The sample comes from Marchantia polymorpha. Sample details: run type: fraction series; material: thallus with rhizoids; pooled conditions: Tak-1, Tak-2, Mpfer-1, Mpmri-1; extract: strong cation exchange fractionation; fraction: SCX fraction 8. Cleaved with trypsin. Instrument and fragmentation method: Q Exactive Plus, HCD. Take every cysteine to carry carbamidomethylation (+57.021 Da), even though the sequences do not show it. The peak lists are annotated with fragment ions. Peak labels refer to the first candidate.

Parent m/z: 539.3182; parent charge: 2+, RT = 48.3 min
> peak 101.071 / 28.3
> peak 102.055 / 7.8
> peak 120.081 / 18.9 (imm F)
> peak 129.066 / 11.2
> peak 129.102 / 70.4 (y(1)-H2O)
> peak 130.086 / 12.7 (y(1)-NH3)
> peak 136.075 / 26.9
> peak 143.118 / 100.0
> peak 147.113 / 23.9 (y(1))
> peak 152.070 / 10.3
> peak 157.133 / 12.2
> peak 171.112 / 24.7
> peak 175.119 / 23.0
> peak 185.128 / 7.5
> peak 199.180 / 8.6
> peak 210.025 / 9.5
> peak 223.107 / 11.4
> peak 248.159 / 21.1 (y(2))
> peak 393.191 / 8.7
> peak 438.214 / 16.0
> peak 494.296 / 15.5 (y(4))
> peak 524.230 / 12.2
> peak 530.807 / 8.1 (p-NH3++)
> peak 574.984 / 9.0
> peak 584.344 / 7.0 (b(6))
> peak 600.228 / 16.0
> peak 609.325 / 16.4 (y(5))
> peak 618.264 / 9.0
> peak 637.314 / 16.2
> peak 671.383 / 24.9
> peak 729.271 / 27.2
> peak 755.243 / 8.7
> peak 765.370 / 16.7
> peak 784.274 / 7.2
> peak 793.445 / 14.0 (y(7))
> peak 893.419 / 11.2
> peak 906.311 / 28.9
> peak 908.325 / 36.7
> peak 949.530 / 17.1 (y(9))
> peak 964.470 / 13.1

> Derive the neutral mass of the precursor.
The neutral mass is 1076.622 Da, from (m/z − 1.00728) × 2.

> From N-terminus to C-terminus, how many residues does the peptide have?
It contains 10 residues.

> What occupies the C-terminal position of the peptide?
K (lysine).

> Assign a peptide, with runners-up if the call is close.
KGVAIN(deam)FVTK
Confidence: 99%